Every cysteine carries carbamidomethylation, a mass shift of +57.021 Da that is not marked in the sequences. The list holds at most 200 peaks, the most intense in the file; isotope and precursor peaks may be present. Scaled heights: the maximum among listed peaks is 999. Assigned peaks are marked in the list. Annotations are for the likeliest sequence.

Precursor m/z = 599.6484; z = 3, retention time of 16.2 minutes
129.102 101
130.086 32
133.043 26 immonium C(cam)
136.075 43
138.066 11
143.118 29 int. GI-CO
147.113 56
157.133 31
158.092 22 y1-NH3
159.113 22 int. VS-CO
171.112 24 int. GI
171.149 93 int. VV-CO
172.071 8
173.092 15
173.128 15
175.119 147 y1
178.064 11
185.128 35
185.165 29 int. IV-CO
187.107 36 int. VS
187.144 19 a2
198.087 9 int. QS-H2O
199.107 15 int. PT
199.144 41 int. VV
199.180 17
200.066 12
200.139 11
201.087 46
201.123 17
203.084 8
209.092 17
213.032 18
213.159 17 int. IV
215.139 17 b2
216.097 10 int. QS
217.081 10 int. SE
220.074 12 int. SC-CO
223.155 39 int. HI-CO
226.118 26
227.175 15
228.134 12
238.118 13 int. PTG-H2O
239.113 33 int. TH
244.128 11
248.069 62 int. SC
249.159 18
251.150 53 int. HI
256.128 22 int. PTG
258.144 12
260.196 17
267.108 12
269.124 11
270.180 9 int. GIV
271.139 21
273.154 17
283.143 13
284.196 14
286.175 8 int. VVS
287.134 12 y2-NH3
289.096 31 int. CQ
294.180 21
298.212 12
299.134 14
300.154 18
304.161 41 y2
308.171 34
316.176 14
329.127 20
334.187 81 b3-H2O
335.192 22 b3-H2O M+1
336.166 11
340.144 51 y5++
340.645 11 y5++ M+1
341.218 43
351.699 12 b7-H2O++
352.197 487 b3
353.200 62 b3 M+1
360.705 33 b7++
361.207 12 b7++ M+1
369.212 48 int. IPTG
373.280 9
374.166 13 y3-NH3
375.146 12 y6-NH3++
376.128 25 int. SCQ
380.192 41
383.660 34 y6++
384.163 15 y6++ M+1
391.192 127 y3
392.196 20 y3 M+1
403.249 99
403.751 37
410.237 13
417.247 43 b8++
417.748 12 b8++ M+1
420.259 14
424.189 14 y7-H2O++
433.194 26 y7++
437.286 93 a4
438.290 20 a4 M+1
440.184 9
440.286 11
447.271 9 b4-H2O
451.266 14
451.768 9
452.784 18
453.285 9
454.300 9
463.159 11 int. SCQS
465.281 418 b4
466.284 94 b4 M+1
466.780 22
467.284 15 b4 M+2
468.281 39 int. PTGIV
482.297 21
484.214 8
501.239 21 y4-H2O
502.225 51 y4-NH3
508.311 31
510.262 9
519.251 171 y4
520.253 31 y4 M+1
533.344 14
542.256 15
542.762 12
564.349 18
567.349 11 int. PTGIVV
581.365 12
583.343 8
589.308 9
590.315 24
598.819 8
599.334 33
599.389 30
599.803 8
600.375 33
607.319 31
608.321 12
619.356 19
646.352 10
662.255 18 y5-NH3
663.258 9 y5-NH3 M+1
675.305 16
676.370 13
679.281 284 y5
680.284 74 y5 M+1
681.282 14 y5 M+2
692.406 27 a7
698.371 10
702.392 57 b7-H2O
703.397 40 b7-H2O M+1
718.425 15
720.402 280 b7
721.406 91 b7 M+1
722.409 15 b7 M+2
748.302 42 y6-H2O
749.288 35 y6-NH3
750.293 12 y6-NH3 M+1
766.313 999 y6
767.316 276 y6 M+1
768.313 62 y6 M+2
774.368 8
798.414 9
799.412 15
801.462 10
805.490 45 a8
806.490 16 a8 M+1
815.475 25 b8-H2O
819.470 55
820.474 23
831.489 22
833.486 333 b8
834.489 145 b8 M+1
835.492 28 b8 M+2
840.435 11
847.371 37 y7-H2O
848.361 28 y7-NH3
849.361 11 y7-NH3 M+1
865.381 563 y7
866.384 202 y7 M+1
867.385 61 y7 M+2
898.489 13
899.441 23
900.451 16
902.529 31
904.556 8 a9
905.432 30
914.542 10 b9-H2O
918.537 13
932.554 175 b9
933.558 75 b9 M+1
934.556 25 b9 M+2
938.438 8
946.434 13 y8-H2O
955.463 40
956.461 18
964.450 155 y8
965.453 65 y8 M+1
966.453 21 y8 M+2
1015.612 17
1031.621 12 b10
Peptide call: ITHIPTGIVVSCQSER [98%]
Modifications: only the fixed ones
Elemental formula: C76H129N23O25S
Explained intensity: 79%
Bonds covered: 12 of 15
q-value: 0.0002
Protein match: Peptide chain release factor 2 (prfB, A3DCC4)
Observed mass: 1795.923 Da

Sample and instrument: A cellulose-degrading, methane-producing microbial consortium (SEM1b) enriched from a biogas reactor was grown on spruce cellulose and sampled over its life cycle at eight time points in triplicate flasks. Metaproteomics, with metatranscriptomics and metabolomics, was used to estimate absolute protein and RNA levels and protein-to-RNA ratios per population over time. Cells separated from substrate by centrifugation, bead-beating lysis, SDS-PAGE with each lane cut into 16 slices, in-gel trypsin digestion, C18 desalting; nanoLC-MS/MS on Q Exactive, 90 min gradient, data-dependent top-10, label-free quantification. Sample conditions: organism: SEM1b microbial consortium (Ruminiclostridium thermocellum, Coprothermobacter proteolyticus, Methanothermobacter thermautotrophicus and others); material: cells from culture; medium: spruce cellulose medium; time: 18 h. Proteolysis: trypsin. The peptide ions were fragmented by HCD; the mass spectrometer was Q Exactive.